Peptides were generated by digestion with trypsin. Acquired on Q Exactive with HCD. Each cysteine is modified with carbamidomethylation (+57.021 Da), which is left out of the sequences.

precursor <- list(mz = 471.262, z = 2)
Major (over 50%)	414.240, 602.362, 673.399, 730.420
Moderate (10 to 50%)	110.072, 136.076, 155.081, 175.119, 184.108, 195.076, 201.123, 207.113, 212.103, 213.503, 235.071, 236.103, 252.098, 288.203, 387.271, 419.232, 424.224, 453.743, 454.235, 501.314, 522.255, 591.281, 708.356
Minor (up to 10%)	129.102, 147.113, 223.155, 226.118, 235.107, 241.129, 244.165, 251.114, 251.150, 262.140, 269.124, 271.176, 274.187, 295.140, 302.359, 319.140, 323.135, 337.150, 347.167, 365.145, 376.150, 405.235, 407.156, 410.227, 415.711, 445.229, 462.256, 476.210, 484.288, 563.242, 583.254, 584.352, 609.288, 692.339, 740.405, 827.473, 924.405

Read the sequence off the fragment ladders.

For precursor m/z 471.262 and charge 2+: neutral mass 940.509 Da.

Beginning at water plus a proton (19.018), read the y ions from the C-terminus:
y1 175.119: +156.101 = R
y2 288.203: +113.084 = L/I
y3 387.271: +99.068 = V
y4 501.314: +114.043 = N
y5 602.362: +101.048 = T
y6 673.399: +71.037 = A
y7 730.420: +57.021 = G
y8 827.473: +97.053 = P
From: last y ion; to: whole peptide (MH+); difference: 114.04 = N

The b series is read from the N-terminus and starts from a proton (1.007):
b2 212.103: +211.096 = a mass that would fit N + P
b3 269.124: +57.021 = G

Result: NPGATNVLR, 940.509 Da (calculated). The steps do not tell L from I, so the letters chosen there are not shown by the ladders.

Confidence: 99%
What each peak is: internal PG (155.081), y1 (175.119), a2 (184.108), b2-17 (195.076), b2 (212.103), internal PGA (226.118), a3 (241.129), b3-18 (251.114), b3-17 (252.098), b3 (269.124), y2-17 (271.176), y2 (288.203), b4-17 (323.135), y3 (387.271), y8-18^2 (405.235), y8^2 (414.240), p-18^2 (462.256), y4-17 (484.288), y4 (501.314), y5-18 (584.352), y5 (602.362), y6 (673.399), y7 (730.420), y8 (827.473)